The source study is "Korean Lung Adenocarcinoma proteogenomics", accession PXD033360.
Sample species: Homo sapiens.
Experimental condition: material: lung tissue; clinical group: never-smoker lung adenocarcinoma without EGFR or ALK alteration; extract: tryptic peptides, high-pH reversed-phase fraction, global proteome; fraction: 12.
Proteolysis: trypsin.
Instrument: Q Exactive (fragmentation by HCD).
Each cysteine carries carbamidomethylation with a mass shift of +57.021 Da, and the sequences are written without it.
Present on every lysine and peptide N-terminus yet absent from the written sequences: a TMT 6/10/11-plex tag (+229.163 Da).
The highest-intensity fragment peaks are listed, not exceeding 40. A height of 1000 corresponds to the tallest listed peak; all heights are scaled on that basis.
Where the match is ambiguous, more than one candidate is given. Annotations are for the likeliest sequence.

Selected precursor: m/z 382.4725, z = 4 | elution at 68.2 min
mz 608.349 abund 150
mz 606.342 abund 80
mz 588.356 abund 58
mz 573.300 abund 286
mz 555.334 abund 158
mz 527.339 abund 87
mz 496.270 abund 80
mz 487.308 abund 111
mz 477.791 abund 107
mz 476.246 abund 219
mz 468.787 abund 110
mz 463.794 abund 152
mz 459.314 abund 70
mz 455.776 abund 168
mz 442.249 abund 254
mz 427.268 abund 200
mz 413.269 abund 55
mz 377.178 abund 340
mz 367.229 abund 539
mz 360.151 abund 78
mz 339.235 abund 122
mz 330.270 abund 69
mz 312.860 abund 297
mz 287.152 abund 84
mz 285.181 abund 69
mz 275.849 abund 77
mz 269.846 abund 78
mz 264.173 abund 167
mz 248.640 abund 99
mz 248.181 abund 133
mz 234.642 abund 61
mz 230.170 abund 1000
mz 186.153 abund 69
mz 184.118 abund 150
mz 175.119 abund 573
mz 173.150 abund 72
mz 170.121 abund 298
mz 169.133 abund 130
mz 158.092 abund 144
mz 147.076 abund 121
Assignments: 175.119: y1 +R, 377.178: y3 +SD, 476.246: y4 +V, 573.300: y5 +P, 287.152: y5 2+, 367.229: b1 +H, 184.118: b1 2+, 496.270: b2 +E, 248.640: b2 2+, 427.268: b3 2+ +K, 285.181: b3 3+, 477.791: b4 2+ +T, 158.092: y1-NH3, 360.151: y3-NH3, 468.787: b4-H2O 2+, 339.235: a1, 459.314: internal KT, 487.308: internal EK, 588.356: internal EKT, 230.170: cleaved tag
Peptide matches:
* HEKTPVSDR: high
Modifications: only the fixed ones | Elemental formula: C60[13C]8H113N17[15N]2O20 | Calculated mass: 1525.8618 Da | Backbone bonds with an ion: 7 of 8 | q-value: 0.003 | From protein: Albumin (ALB, P02768) | Measured neutral mass: 1525.861 Da | Cleavage: one end was not made by the enzyme | Order not shown by the fragments: S7-D8